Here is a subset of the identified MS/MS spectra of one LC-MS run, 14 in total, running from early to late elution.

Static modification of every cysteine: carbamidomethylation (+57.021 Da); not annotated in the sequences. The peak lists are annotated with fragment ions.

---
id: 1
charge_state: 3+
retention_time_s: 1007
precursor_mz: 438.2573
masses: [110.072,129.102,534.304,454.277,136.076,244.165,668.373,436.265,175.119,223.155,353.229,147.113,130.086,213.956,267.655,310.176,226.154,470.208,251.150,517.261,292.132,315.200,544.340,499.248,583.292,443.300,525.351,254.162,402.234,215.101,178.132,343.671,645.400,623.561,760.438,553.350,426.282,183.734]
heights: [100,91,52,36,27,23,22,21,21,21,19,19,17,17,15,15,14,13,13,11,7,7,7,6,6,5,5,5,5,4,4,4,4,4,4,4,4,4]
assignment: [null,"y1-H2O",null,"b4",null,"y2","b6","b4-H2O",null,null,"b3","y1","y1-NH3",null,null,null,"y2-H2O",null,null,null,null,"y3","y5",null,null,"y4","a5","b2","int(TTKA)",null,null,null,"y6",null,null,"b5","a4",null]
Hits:
1. RPVTVDTTKAPK (confidence 99%)
Error: -0.7 ppm

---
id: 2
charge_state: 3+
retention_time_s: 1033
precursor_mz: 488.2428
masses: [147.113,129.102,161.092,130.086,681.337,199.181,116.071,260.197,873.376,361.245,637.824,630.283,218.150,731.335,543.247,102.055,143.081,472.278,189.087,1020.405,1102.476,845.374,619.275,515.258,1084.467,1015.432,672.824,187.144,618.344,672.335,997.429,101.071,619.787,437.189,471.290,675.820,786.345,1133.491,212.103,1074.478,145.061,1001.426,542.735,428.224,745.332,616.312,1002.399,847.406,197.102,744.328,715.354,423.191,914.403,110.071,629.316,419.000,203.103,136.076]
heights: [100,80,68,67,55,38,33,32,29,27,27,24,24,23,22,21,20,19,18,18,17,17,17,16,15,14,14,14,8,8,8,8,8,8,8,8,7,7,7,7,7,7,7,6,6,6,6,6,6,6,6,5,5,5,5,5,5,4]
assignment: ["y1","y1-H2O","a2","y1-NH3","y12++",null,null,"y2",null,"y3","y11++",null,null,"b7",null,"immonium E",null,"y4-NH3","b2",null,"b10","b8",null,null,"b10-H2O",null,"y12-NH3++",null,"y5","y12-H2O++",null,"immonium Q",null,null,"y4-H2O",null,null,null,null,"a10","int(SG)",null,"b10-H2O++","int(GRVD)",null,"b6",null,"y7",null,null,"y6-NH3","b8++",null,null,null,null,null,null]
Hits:
1. TSGRVDDNEQTIK (confidence 99%)
Error: +0.4 ppm

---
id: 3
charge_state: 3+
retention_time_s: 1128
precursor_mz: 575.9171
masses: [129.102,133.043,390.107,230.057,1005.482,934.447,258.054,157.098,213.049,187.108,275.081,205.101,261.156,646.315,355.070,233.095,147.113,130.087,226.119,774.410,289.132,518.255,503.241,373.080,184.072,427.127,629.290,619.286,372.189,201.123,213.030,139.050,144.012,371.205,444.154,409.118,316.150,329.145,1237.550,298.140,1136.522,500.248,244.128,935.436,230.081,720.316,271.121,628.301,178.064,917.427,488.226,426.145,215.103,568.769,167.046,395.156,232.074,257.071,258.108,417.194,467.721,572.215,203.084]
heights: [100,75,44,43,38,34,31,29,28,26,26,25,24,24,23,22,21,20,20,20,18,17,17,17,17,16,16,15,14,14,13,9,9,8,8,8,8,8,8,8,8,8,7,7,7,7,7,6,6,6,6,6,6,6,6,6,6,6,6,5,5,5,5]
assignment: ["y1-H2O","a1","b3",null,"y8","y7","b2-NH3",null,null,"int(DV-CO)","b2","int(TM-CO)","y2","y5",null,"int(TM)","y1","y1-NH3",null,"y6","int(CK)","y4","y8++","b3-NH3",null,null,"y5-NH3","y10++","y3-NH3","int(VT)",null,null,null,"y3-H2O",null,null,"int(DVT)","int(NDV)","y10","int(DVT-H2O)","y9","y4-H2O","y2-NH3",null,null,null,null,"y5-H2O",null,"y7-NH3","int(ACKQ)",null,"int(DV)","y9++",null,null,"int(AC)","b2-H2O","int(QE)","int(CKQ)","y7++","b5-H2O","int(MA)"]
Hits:
1. CNDVTMACKQEQNK (confidence 99%)
Error: +0.8 ppm

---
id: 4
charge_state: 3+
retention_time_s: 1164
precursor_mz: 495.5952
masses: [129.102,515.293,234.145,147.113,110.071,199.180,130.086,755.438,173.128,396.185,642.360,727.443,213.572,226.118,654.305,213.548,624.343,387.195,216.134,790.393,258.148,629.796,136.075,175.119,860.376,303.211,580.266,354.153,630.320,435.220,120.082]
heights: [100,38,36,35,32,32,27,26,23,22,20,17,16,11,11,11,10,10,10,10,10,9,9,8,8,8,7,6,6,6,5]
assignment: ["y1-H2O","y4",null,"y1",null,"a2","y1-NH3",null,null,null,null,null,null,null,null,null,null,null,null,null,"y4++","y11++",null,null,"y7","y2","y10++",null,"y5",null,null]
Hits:
1. ILVGNKDDDPDRK (confidence 99%)
Error: +0.5 ppm

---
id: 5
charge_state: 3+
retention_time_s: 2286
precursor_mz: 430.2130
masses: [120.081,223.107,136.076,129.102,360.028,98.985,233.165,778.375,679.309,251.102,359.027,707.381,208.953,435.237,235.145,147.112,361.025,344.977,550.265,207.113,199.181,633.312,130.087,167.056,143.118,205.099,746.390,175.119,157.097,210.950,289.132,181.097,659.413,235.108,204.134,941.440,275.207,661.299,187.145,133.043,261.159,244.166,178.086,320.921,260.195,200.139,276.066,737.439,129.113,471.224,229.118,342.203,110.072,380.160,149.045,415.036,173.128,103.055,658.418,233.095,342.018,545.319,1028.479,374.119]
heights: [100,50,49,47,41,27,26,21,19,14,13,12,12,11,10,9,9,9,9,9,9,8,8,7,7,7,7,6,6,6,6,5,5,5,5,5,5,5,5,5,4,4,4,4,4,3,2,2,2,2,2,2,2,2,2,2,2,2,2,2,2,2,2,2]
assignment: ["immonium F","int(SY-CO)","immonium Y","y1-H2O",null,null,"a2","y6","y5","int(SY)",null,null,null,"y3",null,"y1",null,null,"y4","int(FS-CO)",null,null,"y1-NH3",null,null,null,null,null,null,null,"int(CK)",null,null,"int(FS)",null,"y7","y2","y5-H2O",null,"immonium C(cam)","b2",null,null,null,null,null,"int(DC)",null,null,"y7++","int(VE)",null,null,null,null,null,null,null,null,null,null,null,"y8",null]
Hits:
1. LFSYVEDCKK (confidence 99%)
Error: +0.2 ppm

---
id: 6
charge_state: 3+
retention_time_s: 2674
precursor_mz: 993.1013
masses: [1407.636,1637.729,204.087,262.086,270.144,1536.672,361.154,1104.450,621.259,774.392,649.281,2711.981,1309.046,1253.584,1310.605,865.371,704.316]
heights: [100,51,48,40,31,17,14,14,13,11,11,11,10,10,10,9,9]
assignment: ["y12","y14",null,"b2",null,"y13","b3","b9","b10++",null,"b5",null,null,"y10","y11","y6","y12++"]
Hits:
1. TCVKCPDENHVTEPGSTSIEQCLCR (confidence 90%)
Error: -0.5 ppm

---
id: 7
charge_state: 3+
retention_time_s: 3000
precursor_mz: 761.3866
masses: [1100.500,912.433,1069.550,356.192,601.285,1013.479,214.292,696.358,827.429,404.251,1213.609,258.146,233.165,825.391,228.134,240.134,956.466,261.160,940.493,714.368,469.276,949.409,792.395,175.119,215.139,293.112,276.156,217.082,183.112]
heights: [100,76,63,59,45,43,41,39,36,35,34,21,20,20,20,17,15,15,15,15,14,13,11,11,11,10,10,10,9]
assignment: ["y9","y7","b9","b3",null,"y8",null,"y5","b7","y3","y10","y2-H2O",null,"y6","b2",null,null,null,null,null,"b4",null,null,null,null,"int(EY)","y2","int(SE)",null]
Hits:
1. INQIKDDIEISTSEYEKEK (confidence 99%)
Error: +2.4 ppm

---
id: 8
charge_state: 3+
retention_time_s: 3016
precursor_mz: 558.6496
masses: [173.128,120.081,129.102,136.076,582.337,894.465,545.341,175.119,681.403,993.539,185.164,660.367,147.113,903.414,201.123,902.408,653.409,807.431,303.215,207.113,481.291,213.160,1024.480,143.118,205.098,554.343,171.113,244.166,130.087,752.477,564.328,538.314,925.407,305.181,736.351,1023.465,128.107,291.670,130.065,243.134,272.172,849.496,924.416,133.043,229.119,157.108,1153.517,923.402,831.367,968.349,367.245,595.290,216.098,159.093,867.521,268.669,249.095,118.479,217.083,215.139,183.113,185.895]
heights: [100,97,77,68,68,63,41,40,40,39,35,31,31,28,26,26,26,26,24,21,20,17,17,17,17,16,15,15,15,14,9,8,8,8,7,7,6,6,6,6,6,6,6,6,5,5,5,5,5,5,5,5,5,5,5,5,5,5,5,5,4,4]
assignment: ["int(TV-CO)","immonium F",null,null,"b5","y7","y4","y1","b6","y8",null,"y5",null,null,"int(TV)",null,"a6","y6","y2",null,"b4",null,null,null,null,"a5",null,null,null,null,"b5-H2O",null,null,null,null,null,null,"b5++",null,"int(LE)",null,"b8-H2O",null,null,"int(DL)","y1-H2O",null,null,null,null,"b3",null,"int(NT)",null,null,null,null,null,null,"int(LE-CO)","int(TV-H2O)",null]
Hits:
1. RPLNTVVSFDLEKR (confidence 99%)
Error: +0.5 ppm

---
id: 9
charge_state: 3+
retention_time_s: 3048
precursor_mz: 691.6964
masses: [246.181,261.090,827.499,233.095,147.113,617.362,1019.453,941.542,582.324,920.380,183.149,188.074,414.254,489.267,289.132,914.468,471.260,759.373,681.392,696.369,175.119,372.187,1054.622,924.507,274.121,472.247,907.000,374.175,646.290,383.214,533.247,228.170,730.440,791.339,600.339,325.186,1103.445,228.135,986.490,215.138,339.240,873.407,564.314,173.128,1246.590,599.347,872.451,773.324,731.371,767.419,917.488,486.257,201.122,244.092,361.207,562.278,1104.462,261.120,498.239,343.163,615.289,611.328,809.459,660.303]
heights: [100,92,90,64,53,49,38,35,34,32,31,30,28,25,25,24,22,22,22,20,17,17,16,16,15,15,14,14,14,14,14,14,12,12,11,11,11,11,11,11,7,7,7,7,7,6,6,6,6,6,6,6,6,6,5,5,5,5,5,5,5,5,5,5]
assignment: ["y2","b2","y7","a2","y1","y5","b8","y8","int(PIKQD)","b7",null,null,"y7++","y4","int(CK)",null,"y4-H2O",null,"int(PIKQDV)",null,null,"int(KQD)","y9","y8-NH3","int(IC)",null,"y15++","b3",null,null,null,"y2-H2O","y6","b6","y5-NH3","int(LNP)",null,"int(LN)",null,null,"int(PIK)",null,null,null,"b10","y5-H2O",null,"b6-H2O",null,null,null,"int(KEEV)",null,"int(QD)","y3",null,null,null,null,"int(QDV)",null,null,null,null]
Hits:
1. MEICKEEVLNPIKQDVK (confidence 99%)
Error: +1.3 ppm

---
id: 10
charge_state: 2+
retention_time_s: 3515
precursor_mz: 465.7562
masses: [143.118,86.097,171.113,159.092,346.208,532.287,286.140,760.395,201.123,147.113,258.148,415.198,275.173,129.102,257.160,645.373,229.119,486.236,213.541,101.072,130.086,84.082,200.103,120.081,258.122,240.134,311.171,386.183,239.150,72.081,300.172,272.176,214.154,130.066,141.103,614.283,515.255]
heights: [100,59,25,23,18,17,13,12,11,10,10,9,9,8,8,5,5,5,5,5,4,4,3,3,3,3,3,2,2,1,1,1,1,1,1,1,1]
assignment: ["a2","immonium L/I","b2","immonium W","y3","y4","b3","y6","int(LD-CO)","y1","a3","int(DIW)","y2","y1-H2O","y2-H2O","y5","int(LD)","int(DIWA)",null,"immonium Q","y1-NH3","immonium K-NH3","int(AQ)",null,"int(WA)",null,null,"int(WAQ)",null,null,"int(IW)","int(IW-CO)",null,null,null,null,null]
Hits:
1. GLDIWAQK (confidence 99%)
Error: +0.8 ppm

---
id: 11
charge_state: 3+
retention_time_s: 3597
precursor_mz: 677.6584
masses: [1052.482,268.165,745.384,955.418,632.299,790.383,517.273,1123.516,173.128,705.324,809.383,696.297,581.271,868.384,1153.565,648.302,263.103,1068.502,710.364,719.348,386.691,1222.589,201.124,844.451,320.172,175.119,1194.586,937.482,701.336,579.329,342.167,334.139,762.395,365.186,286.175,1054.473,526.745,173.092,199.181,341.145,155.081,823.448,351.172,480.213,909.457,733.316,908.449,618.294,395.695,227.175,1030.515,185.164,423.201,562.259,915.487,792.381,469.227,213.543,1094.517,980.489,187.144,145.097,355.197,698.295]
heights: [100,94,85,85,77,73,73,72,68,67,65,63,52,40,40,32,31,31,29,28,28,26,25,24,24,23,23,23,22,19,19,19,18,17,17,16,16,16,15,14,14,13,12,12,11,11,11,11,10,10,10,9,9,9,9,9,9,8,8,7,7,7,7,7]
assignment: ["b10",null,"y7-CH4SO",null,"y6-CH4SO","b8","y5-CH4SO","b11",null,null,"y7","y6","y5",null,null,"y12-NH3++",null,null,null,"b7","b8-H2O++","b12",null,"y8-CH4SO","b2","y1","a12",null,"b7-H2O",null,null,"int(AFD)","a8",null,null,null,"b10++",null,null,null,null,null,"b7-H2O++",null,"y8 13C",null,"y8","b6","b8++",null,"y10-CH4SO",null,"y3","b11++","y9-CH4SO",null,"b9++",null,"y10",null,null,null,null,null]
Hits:
1. RYPGGSTAFDAVIDGTTM[Oxidation]R (confidence 99%)
Error: +0.3 ppm
Likely also present: ATLLSYGPADSMK (2+), giving 173.092 b2, 286.175 b3, 365.186 y3, 480.213 y4, 705.324 y7, 868.384 y8, 955.418 y9, 1068.502 y10

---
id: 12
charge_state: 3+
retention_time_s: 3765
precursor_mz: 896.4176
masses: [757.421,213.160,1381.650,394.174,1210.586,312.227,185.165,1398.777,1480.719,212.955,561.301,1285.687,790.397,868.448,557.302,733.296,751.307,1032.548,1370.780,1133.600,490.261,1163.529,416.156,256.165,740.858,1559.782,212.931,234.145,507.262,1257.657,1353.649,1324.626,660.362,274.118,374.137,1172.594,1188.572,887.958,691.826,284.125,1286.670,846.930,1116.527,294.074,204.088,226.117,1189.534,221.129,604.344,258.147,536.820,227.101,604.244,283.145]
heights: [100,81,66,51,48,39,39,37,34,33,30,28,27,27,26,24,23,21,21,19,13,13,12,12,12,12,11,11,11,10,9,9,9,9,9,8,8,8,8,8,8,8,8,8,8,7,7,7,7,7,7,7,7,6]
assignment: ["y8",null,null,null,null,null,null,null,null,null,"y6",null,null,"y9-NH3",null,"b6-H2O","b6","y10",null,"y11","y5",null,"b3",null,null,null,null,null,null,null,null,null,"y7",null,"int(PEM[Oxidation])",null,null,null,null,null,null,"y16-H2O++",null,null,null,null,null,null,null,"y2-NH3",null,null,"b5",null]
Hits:
1. YDHTSFPEM[Oxidation]TSEITFQPVAGGTQK (confidence 90%)
Error: +3.3 ppm

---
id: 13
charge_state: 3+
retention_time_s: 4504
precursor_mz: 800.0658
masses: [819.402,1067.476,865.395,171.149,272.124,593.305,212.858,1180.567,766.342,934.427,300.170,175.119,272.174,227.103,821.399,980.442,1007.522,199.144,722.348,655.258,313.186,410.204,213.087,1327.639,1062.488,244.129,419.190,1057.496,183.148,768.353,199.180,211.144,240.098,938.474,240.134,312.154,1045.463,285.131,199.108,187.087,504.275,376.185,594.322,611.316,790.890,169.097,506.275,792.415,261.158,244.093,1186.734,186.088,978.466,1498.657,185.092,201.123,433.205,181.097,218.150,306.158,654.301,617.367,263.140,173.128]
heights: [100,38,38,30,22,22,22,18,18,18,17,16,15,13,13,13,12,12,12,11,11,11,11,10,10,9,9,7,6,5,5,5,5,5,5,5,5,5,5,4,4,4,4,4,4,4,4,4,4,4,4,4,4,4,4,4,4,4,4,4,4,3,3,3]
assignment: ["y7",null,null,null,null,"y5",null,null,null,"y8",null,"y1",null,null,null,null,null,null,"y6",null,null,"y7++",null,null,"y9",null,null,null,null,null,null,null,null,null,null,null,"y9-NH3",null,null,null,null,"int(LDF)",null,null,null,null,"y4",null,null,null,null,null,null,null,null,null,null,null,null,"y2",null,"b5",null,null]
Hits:
1. IKLDFLTTTSSEQDPESSIMR (confidence 90%)
Error: +0.9 ppm

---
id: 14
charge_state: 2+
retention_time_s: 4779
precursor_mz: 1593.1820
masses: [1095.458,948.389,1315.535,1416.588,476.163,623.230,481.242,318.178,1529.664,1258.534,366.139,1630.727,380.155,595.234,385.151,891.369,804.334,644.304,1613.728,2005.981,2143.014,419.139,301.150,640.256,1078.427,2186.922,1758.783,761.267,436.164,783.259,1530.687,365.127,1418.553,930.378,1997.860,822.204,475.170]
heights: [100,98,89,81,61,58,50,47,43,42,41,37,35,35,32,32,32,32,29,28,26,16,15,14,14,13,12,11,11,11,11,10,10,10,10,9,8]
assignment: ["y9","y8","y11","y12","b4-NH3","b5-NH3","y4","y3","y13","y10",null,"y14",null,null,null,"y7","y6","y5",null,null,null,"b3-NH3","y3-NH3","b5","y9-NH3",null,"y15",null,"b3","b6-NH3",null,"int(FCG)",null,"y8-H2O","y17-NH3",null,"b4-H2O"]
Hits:
1. QFCGFCSLGNQQQTLTGYFGSCYYNGK (confidence 99%)
Error: +0.5 ppm

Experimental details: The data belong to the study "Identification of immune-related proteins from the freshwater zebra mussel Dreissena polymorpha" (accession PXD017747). Species sampled: Dreissena polymorpha. The peptides come from proteins digested with trypsin. Data were collected on Q Exactive HF.